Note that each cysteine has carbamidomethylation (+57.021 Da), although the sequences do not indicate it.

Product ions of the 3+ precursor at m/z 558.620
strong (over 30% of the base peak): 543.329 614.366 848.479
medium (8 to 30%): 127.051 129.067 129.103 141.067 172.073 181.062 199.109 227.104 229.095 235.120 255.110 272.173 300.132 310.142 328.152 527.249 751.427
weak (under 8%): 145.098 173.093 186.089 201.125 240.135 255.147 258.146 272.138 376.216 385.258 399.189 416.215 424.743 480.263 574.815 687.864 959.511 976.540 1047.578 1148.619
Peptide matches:
#1 AGGNPETAQPHAGTLPR 99%
Modified residues: none
Share of listed intensity explained: 83%
Cleavages seen: 12 of 16
Protein match: Rho GTPase-activating protein 17 (ARHGAP17, Q68EM7)
Position in protein: 780-796
Neutral mass: 1672.838 Da
Order not shown by the fragments: A1-G2, P5-E6, G13-T14, P16-R17
Identified fragments: 272.17 (y2), 385.26 (y3), 543.33 (y5), 614.37 (y6), 751.43 (y7), 376.22 (y7^2), 848.48 (y8), 424.74 (y8^2), 976.54 (y9), 1047.58 (y10), 1148.62 (y11), 574.82 (y11^2), 687.86 (y13^2), 129.07 (b2), 186.09 (b3), 300.13 (b4), 255.15 (y2-NH3), 959.51 (y9-NH3), 480.26 (y9-NH3^2), 272.14 (a4), 145.10 (int TA-CO), 172.07 (int GN), 173.09 (int TA), 199.11 (int PE-CO), 227.10 (int PE), 229.10 (int GGN), 235.12 (int PH), 310.14 (int PET-H2O), 328.15 (int PET), 399.19 (int PETA), 527.25 (int PETAQ)

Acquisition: The biological material was derived from Homo sapiens. The data were collected using HCD fragmentation.